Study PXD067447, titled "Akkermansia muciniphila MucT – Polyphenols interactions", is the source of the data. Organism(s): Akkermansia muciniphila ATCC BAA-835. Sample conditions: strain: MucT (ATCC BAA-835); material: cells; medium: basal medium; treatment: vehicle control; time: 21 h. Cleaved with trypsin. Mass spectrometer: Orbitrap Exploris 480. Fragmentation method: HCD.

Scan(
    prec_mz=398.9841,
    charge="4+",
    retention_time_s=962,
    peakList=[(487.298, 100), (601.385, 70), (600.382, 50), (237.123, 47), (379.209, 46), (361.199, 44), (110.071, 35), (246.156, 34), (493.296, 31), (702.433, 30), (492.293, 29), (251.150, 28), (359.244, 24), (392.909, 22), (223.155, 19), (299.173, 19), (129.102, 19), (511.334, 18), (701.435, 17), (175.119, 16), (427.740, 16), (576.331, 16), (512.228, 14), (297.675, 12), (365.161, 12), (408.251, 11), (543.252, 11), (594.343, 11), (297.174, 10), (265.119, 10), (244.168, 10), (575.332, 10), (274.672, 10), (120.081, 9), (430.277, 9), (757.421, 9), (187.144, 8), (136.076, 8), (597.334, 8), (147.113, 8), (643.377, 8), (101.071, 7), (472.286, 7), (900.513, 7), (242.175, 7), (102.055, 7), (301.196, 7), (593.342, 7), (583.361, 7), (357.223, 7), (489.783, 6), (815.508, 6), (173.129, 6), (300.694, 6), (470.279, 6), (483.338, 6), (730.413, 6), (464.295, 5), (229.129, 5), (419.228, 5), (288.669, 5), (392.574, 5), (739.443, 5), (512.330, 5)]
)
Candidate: IRQLLDPNGPDVKK - 90%
PTMs: none | Precursor error: +1.7 ppm | Backbone bonds with an ion: 5 of 13 | Species: Akkermansia muciniphila
Fragment annotation:
m/z 147.113: y1
m/z 643.377: y6
m/z 757.421: y7
m/z 379.209: y7^2
m/z 427.740: y8^2
m/z 511.334: b4
m/z 739.443: b6
m/z 129.102: y1-H2O
m/z 419.228: y8-NH3^2
m/z 483.338: a4
m/z 101.071: Imm-Q
Likely interfering peptide: HIQLTLSRPK [z=3] - b2 251.150, y4 487.298, b4 492.293, b5 593.342, y5 600.382